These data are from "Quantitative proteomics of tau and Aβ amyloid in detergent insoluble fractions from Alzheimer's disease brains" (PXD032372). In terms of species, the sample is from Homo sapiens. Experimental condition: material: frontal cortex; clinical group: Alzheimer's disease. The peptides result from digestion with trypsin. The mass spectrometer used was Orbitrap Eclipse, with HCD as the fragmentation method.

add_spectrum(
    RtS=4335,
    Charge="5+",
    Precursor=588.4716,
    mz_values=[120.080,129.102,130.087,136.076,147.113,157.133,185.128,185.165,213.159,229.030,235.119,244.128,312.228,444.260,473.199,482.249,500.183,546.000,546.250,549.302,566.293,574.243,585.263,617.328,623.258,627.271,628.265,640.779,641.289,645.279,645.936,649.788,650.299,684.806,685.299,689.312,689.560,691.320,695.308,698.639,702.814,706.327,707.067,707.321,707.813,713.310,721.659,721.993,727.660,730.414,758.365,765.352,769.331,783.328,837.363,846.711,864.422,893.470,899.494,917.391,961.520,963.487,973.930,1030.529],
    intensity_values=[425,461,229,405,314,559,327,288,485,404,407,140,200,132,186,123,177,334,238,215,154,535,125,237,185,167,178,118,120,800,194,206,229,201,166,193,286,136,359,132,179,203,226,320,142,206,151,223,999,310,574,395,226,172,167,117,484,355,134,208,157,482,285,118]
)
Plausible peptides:
* LATDKNDPHLC[Carbamidomethyl]DFIETHYLNEQVK with a calcium ion in place of two protons (+37.947 Da); the site is not settled | 90%
Source protein: Ferritin heavy chain (FTH1, P02794); Organism: Homo sapiens
Peak labels: 120.080 = immonium F, 129.102 = y1-H2O, 130.087 = y1-NH3, 136.076 = immonium Y, 147.113 = y1, 157.133 = a2, 185.128 = b2, 473.199 = int(DKND), 566.293 = y9(2+), 617.328 = y5, 623.258 = int(PHLC[Carbamidomethyl]D), 640.779 = y10-H2O(2+), 649.788 = y10(2+), 695.308 = y16(3+), 706.327 = y11(2+), 727.660 = y17(3+), 730.414 = y6, 758.365 = b7, 846.711 = y20(3+), 893.470 = y7, 917.391 = y14(2+), 973.930 = y15(2+), 1030.529 = y8